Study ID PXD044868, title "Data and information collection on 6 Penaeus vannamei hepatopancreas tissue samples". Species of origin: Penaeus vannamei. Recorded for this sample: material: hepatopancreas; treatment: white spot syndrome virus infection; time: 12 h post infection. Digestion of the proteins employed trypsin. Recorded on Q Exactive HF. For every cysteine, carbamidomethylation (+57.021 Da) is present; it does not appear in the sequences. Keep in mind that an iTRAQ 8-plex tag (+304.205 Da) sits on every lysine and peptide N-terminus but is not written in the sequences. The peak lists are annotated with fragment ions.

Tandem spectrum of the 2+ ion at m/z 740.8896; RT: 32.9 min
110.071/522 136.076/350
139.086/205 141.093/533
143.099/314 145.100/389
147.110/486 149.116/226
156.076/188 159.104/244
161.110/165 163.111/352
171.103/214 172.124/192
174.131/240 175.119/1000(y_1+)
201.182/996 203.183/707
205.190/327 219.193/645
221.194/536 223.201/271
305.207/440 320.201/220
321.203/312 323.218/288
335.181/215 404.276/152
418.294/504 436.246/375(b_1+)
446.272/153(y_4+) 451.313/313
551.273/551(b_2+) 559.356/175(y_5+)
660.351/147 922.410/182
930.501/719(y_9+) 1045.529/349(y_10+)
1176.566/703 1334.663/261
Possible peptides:
1. MDGGQEISLAR | confident, 99%
Modifications: only the fixed ones | Elemental formula: C54[13C]7H105N18[15N]O21S | Mass error: -0.8 ppm | Share of listed intensity explained: 22% | Cleavages seen: 5 of 10 | Source protein: Metalloendopeptidase (C7M84_016044, A0A423SP21) | Organism: Penaeus vannamei | Measured neutral mass: 1479.765 Da